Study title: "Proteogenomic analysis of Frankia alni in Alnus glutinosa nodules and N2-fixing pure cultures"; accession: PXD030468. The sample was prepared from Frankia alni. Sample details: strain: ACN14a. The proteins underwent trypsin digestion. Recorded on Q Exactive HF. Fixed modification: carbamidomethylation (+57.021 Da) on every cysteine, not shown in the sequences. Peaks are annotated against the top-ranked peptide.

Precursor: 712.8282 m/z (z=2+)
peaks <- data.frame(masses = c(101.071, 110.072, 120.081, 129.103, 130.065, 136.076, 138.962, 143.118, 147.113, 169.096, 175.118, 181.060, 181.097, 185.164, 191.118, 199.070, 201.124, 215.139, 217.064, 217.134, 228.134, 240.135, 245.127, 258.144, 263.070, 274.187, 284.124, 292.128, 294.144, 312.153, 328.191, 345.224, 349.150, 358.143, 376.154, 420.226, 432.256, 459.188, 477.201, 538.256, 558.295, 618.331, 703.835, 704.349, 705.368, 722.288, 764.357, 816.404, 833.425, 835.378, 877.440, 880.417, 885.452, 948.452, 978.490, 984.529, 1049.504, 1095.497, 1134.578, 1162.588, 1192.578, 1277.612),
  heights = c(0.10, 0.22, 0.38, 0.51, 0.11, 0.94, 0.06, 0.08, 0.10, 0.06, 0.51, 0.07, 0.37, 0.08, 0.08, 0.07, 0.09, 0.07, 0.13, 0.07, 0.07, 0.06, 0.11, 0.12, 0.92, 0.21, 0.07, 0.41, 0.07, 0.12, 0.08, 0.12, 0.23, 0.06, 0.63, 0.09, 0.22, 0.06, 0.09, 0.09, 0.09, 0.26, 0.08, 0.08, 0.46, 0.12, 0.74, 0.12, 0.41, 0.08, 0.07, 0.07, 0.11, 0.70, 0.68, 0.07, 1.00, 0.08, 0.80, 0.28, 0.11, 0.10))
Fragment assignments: y(1) +R = 175.118, y(2) +V = 274.187, y(3) +A = 345.224, y(4) +S = 432.256, y(5) +W = 618.331, y(6) +S = 705.368, y(7) +Q = 833.425, y(8) +D = 948.452, y(9) +T = 1049.504, y(10) +L = 1162.588, y(11) +D = 1277.612, b(2) +M[+15.9949]D = 263.070, b(3) +L = 376.154, b(4) +T = 477.201, y(7)-17 = 816.404, b(2)-64 = 199.070, b(3)-64 = 312.153, b(3)-18 = 358.143, b(4)-18 = 459.188, int LT = 215.139, int SAV-18 = 240.135, int SAV = 258.144, imm. Q = 101.071
Proposed sequence: M[+15.9949]DLTDQSWSAVR [0.99]
Error: +1.2 ppm
Backbone bonds with an ion: 11 of 11
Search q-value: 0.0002
Protein match: Transcription termination/antitermination protein NusG (nusG, Q0RRT7)
Precursor neutral mass: 1423.642 Da